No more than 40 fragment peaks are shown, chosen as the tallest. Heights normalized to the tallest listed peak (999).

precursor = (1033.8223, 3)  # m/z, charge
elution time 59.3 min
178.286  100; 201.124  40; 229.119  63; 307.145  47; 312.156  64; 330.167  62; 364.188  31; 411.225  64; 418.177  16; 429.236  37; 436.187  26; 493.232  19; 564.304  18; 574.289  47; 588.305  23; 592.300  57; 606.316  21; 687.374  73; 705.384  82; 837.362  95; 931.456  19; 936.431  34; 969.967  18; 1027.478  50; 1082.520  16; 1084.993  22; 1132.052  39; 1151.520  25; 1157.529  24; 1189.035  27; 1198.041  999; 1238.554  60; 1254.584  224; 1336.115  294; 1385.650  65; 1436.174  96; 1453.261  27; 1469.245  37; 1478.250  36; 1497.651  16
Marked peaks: {"307.15": "y2 +C(cam)K", "436.19": "y3 +E", "837.36": "y7", "936.43": "y8 +V", "1151.52": "y10 +SQ", "1238.55": "y11 +S", "1497.65": "y13 +C(cam)V", "969.97": "y17(2+)", "1027.48": "y18(2+) +D", "1084.99": "y19(2+) +D", "1198.04": "y21(2+) +PE", "1254.58": "y22(2+) +I", "1336.12": "y23(2+) +Y", "1385.65": "y24(2+) +V", "1436.17": "y25(2+) +T", "229.12": "b2 +VE", "330.17": "b3 +T", "429.24": "b4 +V", "592.30": "b5 +Y", "705.38": "b6 +I", "931.46": "b16(2+)", "1082.52": "b19(2+) +SSQ", "1132.05": "b20(2+) +V", "418.18": "y3-H2O", "1189.04": "y21-H2O(2+)", "312.16": "b3-H2O", "411.23": "b4-H2O", "574.29": "b5-H2O", "687.37": "b6-H2O", "201.12": "a2", "564.30": "a5", "364.19": "TVY internal", "493.23": "ETVY internal"}
Assignment: VETVYIPEDDRATLC(cam)VSSQVGC(cam)ALEC(cam)K
ID confidence: 99%
Runners-up: none found
Modified residues: carbamidomethylation on C15, carbamidomethylation on C22 and carbamidomethylation on C26
Molecular formula: C129H211N35O47S3
Calculated monoisotopic mass: 3098.4359 Da
Precursor error: +3.0 ppm
Share of listed intensity explained: 91%
Bond coverage: 15 of 26
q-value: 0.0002
Precursor neutral mass: 3098.445 Da
Order taken from the database: V1-E2, P7-E8, R11-L14, C15-V16, S18-Q19, G21-L24, C26-K27

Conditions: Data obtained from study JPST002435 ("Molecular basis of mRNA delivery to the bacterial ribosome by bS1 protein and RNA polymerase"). The sample material stems from Escherichia coli. Experimental condition: fraction: peptide SEC fraction 7. The digest was prepared with trypsin. Acquired on Orbitrap Fusion Lumos with HCD.